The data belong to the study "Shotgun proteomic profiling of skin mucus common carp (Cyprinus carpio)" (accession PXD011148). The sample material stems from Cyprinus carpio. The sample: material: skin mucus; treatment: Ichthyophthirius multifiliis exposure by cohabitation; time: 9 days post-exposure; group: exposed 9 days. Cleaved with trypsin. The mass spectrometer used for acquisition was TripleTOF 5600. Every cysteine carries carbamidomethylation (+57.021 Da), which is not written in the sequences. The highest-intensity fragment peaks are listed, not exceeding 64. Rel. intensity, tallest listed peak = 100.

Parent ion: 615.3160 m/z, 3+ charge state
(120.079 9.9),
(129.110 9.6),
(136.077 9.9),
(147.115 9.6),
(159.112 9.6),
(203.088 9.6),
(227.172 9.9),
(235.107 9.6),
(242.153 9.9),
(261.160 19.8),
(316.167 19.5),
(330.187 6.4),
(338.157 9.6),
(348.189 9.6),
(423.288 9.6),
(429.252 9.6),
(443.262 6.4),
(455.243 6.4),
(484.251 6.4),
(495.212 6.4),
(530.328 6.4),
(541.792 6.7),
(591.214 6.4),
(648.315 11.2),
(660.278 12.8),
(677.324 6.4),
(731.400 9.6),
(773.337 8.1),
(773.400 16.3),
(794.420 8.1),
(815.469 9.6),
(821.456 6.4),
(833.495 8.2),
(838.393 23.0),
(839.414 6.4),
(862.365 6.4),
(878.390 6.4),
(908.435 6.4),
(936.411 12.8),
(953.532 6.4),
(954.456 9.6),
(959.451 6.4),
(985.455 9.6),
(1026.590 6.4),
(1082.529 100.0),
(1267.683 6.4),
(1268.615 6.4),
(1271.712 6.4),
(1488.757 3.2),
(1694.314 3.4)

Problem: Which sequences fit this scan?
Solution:
* MAILFSVPFDYHLYK (confidence 99%)

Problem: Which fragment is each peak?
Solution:
| m/z | ion |
|---|---|
| 147.115 | y(1) |
| 838.393 | y(6) |
| 1082.529 | y(8) |
| 1268.615 | y(10) |
| 203.088 | b(2) |
| 316.167 | b(3) |
| 429.252 | b(4) |
| 348.189 | int LFS |
| 660.278 | int PFDYH |
| 120.079 | imm(F) |
| 136.077 | imm(Y) |

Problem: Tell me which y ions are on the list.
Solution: y1, y6, y8 and y10.